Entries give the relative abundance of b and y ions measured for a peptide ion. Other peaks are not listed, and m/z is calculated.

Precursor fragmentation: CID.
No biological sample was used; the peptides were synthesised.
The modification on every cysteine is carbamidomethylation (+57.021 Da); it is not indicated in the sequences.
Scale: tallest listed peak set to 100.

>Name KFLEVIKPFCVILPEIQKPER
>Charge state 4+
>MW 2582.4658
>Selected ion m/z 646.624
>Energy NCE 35
| Ion m/z | Relative | annotation |
| :-: | :-: | :-: |
| 819.131 | 100.0 | y20^3 |
| 770.452 | 93.9 | y6 |
| 996.547 | 57.1 | y8 |
| 498.777 | 49.0 | y8^2 |
| 863.471 | 41.8 | y14^2 |
| 575.983 | 36.7 | y14^3 |
| 732.413 | 33.7 | y18^3 |
| 730.450 | 31.6 | b6 |
| 737.928 | 31.6 | b12^2 |
| 770.108 | 31.6 | y19^3 |
| 907.518 | 25.5 | b15^2 |
| 401.214 | 23.5 | y3 |
| 618.682 | 20.4 | y15^3 |
| 858.545 | 20.4 | b7 |
| 555.319 | 19.4 | y9^2 |
| 794.470 | 19.4 | b13^2 |
| 385.730 | 18.4 | y6^2 |
| 529.309 | 18.4 | y4 |
| 741.411 | 18.4 | y12^2 |
| 617.366 | 17.3 | b5 |
| 657.368 | 17.3 | y5 |
| 611.861 | 16.3 | y10^2 |
| 631.852 | 15.3 | b10^2 |
| 689.399 | 14.3 | y17^3 |
| 927.519 | 10.2 | y15^2 |
| 984.061 | 10.2 | y16^2 |
| 661.396 | 9.2 | y11^2 |
| 803.792 | 8.2 | b20^3 |
| 1109.631 | 8.2 | y9 |
| 529.983 | 7.1 | b13^3 |
| 681.386 | 7.1 | b11^2 |
| 814.945 | 7.1 | y13^2 |
| 656.376 | 6.1 | y16^3 |
| 899.495 | 6.1 | y7 |
| 964.060 | 5.1 | b16^2 |
| 1098.116 | 5.1 | y18^2 |
| 276.171 | 4.1 | b2 |
| 518.297 | 4.1 | b4 |
| 1028.089 | 4.1 | b17^2 |
| 1033.595 | 4.1 | y17^2 |
| 259.652 | 3.1 | b4^2 |
| 389.255 | 3.1 | b3 |
| 551.837 | 3.1 | b9^2 |
| 685.729 | 3.1 | b17^3 |
| 842.997 | 3.1 | b14^2 |
| 265.158 | 2.0 | y4^2 |
| 329.188 | 2.0 | y5^2 |
| 441.266 | 2.0 | y11^3 |
| 478.302 | 2.0 | b8^2 |
| 492.288 | 2.0 | b12^3 |
| 543.632 | 2.0 | y13^3 |
| 562.333 | 2.0 | b14^3 |
| 605.348 | 2.0 | b15^3 |
| 728.427 | 2.0 | b18^3 |
| 760.778 | 2.0 | b19^3 |
| 1222.715 | 2.0 | y10 |
| 368.227 | 1.0 | b9^3 |
| 421.570 | 1.0 | b10^3 |
| 450.251 | 1.0 | y7^2 |
| 494.610 | 1.0 | y12^3 |
| 955.598 | 1.0 | b8 |
| 1587.933 | 1.0 | b13 |

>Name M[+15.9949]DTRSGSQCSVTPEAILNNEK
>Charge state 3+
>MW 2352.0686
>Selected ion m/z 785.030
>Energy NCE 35
| Ion m/z | Relative | annotation |
| :-: | :-: | :-: |
| 664.272 | 100.0 | b6 |
| 1027.542 | 96.0 | y9 |
| 514.275 | 67.0 | y9^2 |
| 776.822 | 46.0 | b14^2 |
| 1128.589 | 46.0 | y10 |
| 564.798 | 37.0 | y10^2 |
| 613.250 | 28.0 | b11^2 |
| 617.325 | 24.0 | y5 |
| 868.883 | 24.0 | b16^2 |
| 925.425 | 24.0 | b17^2 |
| 1326.541 | 24.0 | b12 |
| 504.241 | 19.0 | y4 |
| 730.409 | 17.0 | y6 |
| 712.301 | 14.0 | b13^2 |
| 812.341 | 14.0 | b15^2 |
| 1225.494 | 14.0 | b11 |
| 563.716 | 13.0 | b10^2 |
| 614.333 | 12.0 | y11^2 |
| 801.446 | 12.0 | y7 |
| 982.446 | 12.0 | b18^2 |
| 1103.989 | 10.0 | b20^2 |
| 520.218 | 9.0 | b4 |
| 917.436 | 9.0 | y17^2 |
| 879.362 | 7.0 | b8 |
| 930.489 | 7.0 | y8 |
| 1039.393 | 7.0 | b9 |
| 1227.658 | 7.0 | y11 |
| 390.198 | 6.0 | y3 |
| 751.304 | 6.0 | b7 |
| 440.185 | 4.0 | b8^2 |
| 607.250 | 4.0 | b5 |
| 657.849 | 4.0 | y12^2 |
| 737.864 | 4.0 | y13^2 |
| 376.156 | 3.0 | b7^2 |
| 845.409 | 3.0 | y15^2 |
| 1126.425 | 3.0 | b10 |
| 465.748 | 2.0 | y8^2 |
| 873.920 | 2.0 | y16^2 |
| 995.487 | 2.0 | y18^2 |
| 1046.010 | 2.0 | y19^2 |
| 1314.690 | 2.0 | y12 |
| 276.155 | 1.0 | y2 |
| 364.117 | 1.0 | b3 |

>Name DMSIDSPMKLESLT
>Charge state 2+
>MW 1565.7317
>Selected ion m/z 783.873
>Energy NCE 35
| Ion m/z | Relative | annotation |
| :-: | :-: | :-: |
| 724.344 | 100.0 | b13^2 |
| 667.802 | 37.4 | b12^2 |
| 1247.565 | 27.7 | b11 |
| 1334.597 | 18.1 | b12 |
| 649.250 | 14.5 | b6 |
| 1005.438 | 13.3 | b9 |
| 918.496 | 12.0 | y8 |
| 1118.522 | 10.8 | b10 |
| 1120.555 | 10.8 | y10 |
| 559.765 | 8.4 | b10^2 |
| 562.308 | 7.2 | y5 |
| 624.286 | 6.0 | b11^2 |
| 660.839 | 4.8 | y12^2 |
| 690.403 | 4.8 | y6 |
| 726.360 | 4.8 | y13^2 |
| 877.343 | 3.6 | b8 |
| 1320.672 | 3.6 | y12 |
| 320.182 | 2.4 | y3 |
| 334.107 | 2.4 | b3 |
| 447.191 | 2.4 | b4 |
| 449.224 | 2.4 | y4 |
| 560.781 | 2.4 | y10^2 |
| 233.150 | 1.2 | y2 |
| 1233.640 | 1.2 | y11 |

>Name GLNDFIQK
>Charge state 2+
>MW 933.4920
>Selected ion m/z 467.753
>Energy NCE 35
| Ion m/z | Relative | annotation |
| :-: | :-: | :-: |
| 764.394 | 100.0 | y6 |
| 382.701 | 23.0 | y6^2 |
| 788.394 | 23.0 | b7 |
| 650.351 | 21.0 | y5 |
| 171.113 | 20.0 | b2 |
| 388.255 | 17.0 | y3 |
| 275.171 | 10.0 | y2 |
| 535.324 | 10.0 | y4 |
| 660.335 | 9.0 | b6 |
| 147.113 | 8.0 | y1 |
| 400.183 | 8.0 | b4 |
| 285.156 | 7.0 | b3 |
| 547.251 | 5.0 | b5 |
| 439.243 | 3.0 | y7^2 |
| 325.679 | 2.0 | y5^2 |

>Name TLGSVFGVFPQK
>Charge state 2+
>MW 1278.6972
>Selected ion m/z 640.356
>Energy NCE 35
| Ion m/z | Relative | annotation |
| :-: | :-: | :-: |
| 822.451 | 100.0 | y7 |
| 519.293 | 94.0 | y4 |
| 1065.573 | 63.0 | y10 |
| 675.382 | 52.0 | y6 |
| 372.224 | 42.0 | y3 |
| 761.419 | 26.0 | b8 |
| 908.488 | 18.0 | b9 |
| 921.519 | 16.0 | y8 |
| 458.261 | 15.0 | b5 |
| 215.139 | 11.0 | b2 |
| 618.361 | 11.0 | y5 |
| 605.329 | 10.0 | b6 |
| 533.290 | 9.0 | y10^2 |
| 1133.599 | 8.0 | b11 |
| 1008.551 | 6.0 | y9 |
| 359.193 | 4.0 | b4 |
| 272.160 | 3.0 | b3 |
| 589.832 | 2.0 | y11^2 |
| 662.351 | 2.0 | b7 |
| 275.171 | 1.0 | y2 |

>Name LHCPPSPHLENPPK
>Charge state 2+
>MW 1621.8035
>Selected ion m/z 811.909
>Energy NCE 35
| Ion m/z | Relative | annotation |
| :-: | :-: | :-: |
| 1212.637 | 100.0 | y11 |
| 686.838 | 54.0 | y12^2 |
| 411.181 | 44.0 | b3 |
| 1372.668 | 21.0 | y12 |
| 251.150 | 14.0 | b2 |
| 1282.600 | 12.0 | b11 |
| 931.500 | 9.0 | y8 |
| 755.367 | 8.0 | y13^2 |
| 341.218 | 7.0 | y3 |
| 606.822 | 7.0 | y11^2 |
| 1115.584 | 6.0 | y10 |
| 1168.557 | 6.0 | b10 |
| 558.296 | 4.0 | y10^2 |
| 455.261 | 3.0 | y4 |
| 690.330 | 3.0 | b12^2 |
| 692.318 | 3.0 | b6 |
| 584.304 | 2.0 | y5 |
| 697.388 | 2.0 | y6 |
| 738.856 | 2.0 | b13^2 |
| 789.371 | 2.0 | b7 |
| 1018.532 | 2.0 | y9 |
| 1039.514 | 2.0 | b9 |
| 641.803 | 1.0 | b11^2 |